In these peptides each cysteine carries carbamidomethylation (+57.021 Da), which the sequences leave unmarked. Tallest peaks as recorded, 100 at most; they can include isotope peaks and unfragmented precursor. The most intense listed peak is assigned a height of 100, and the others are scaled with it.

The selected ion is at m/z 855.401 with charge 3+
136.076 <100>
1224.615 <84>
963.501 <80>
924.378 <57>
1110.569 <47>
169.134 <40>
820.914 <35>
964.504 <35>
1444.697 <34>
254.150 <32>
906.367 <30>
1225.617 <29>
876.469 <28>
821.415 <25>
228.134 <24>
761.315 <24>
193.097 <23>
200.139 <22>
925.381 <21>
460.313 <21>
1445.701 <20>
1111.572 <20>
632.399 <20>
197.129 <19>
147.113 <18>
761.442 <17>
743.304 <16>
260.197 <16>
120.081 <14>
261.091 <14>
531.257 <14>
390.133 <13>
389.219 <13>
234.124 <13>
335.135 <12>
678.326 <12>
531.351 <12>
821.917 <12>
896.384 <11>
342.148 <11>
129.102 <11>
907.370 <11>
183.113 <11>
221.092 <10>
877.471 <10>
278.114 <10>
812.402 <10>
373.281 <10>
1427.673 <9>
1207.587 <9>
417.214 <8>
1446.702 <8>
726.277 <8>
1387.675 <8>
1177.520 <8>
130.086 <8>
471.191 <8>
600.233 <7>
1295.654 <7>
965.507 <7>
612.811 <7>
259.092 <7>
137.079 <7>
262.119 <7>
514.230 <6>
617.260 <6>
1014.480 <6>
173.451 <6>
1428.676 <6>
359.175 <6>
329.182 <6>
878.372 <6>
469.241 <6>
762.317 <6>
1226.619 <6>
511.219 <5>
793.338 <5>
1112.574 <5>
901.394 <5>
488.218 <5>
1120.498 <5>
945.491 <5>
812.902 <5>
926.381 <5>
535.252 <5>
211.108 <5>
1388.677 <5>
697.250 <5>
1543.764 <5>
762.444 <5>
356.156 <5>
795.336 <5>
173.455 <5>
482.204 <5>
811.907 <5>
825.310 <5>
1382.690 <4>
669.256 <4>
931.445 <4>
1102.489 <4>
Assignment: QVMEESGYPVGYNFSDETASLLK
Match confidence: 99%
Other possibilities: -
Modified residues: none; Elemental formula: C113H170N26O40S; Calculated monoisotopic mass: 2563.1788 Da; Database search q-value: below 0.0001; Measured neutral mass: 2563.181 Da; Residues the ladder does not order: Q1-V2, S6-G7
Fragment ions: 120.081 is imm(F), 129.102 is y1-H2O, 130.086 is y1-NH3, 136.076 is imm(Y), 137.079 is imm(Y) isotope, 147.113 is y1, 169.134 is internal PV-CO, 193.097 is internal GY-CO, 197.129 is internal PV, 200.139 is a2, 211.108 is b2-NH3, 221.092 is internal GY, 228.134 is b2, 234.124 is internal NF-CO, 254.150 is internal PVG, 259.092 is internal EE, 260.197 is y2, 261.091 is internal ME, 262.119 is internal NF, 278.114 is internal YN, 335.135 is internal GYN, 342.148 is b3-NH3, 359.175 is b3, 373.281 is y3, 390.133 is internal MEE, 417.214 is internal GYPV, 460.313 is y4, 471.191 is b4-NH3, 482.204 is internal GYNF, 488.218 is b4, 531.257 is internal PVGYN, 531.351 is y5, 600.233 is b5-NH3, 612.811 is y11++, 617.260 is b5, 632.399 is y6, 678.326 is internal PVGYNF, 743.304 is b7-H2O, 761.315 is b7, 761.442 is y7, 762.317 is b7 isotope, 762.444 is y7 isotope, 811.907 is y15-H2O++, 812.402 is y15-NH3++, 812.902 is y15-NH3++ isotope, 820.914 is y15++, 821.415 is y15++ isotope, 821.917 is y15++ 2nd isotope, 876.469 is y8, 877.471 is y8 isotope, 896.384 is a8, 906.367 is b8-H2O, 907.370 is b8-H2O isotope, 924.378 is b8, 925.381 is b8 isotope, 926.381 is b8 2nd isotope, 945.491 is y9-H2O, 963.501 is y9, 964.504 is y9 isotope, 965.507 is y9 2nd isotope, 1102.489 is b10-H2O, 1110.569 is y10, 1111.572 is y10 isotope, 1112.574 is y10 2nd isotope, 1120.498 is b10, 1177.520 is b11, 1207.587 is y11-NH3, 1224.615 is y11, 1225.617 is y11 isotope, 1226.619 is y11 2nd isotope, 1387.675 is y12, 1388.677 is y12 isotope, 1427.673 is y13-NH3, 1428.676 is y13-NH3 isotope, 1444.697 is y13, 1445.701 is y13 isotope, 1446.702 is y13 2nd isotope, 1543.764 is y14
Looks chimeric with: LNTSAPLLEDTFDFK (2+), giving 329.182 is b3, 901.394 is y7, 1014.480 is y8, 1295.654 is y11, 1382.690 is y12

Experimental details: Species listed for the study: Sulfurospirillum multivorans and Sulfurospirillum cavolei NBRC 109482. Sample conditions: material: cells; extract: crude extract, short SDS gel cleanup. The digesting enzyme was trypsin. The instrument was Orbitrap Fusion, and the fragmentation method was HCD.